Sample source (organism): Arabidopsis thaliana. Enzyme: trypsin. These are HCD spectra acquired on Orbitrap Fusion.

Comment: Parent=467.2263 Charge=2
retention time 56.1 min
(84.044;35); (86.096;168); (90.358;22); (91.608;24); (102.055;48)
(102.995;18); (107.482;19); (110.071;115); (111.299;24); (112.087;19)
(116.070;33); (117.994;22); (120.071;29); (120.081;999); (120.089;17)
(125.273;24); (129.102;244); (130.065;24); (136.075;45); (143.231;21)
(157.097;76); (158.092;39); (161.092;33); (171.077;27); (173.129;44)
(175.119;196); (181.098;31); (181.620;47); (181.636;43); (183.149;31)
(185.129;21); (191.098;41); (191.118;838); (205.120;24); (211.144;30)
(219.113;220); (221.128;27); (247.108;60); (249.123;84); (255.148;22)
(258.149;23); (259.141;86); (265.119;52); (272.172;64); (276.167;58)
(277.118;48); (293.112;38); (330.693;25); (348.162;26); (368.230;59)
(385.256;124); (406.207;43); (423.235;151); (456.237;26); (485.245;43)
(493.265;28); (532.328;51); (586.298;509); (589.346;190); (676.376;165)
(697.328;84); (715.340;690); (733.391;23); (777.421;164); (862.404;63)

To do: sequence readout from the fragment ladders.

Taking the precursor at m/z 467.2263 with its charge of 2+, we get a neutral mass of 932.438 Da.

Start at 19.018 (water plus a proton) and follow the y series from the C-terminus:
y1 175.119: +156.101 = R
y2 276.167: +101.048 = T
y3 423.235: +147.068 = F
y4 586.298: +163.063 = Y
y5 715.340: +129.042 = E
y6 862.404: +147.064 = F
Difference between MH+ and the last y ion: 71.04 = A

The matching sequence is AFEYFTR, which has a calculated mass of 932.439 Da.

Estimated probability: 0.99
Assigned peaks: immonium E-H2O at 84.044; immonium E at 102.055; immonium R-NH3 at 112.087; immonium F at 120.081; immonium Y at 136.075; y1-NH3 at 158.092; y1 at 175.119; a2 at 191.118; b2 at 219.113; int FT-CO at 221.128; int FT at 249.123; y2-NH3 at 259.141; int EY-CO at 265.119; y2 at 276.167; int FE at 277.118; int EY at 293.112; y3-NH3 at 406.207; y3 at 423.235; y4 at 586.298; y5-H2O at 697.328; y5 at 715.340; y6 at 862.404